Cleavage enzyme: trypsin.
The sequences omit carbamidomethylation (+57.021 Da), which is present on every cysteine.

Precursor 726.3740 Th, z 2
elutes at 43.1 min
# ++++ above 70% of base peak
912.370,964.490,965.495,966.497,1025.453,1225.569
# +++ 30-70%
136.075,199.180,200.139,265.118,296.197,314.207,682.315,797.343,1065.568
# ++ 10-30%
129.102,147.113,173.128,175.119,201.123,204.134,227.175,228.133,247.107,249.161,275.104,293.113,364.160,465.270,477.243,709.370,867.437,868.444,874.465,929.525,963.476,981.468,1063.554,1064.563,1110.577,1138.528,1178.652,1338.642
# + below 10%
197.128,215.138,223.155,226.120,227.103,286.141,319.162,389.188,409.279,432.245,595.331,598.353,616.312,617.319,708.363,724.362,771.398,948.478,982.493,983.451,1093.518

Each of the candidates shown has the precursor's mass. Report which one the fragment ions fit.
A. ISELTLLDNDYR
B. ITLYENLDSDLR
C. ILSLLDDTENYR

C. Totals of matched b and y ions: 3 for A, 3 for B and 10 for C.

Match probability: 99%
Annotated peaks: 136.08 (immonium Y) | 175.12 (y1) | 199.18 (a2) | 227.18 (b2) | 296.20 (b3-H2O) | 314.21 (b3) | 409.28 (b4-H2O) | 682.32 (y5) | 797.34 (y6) | 912.37 (y7) | 1025.45 (y8) | 1138.53 (y9) | 1225.57 (y10) | 1338.64 (y11)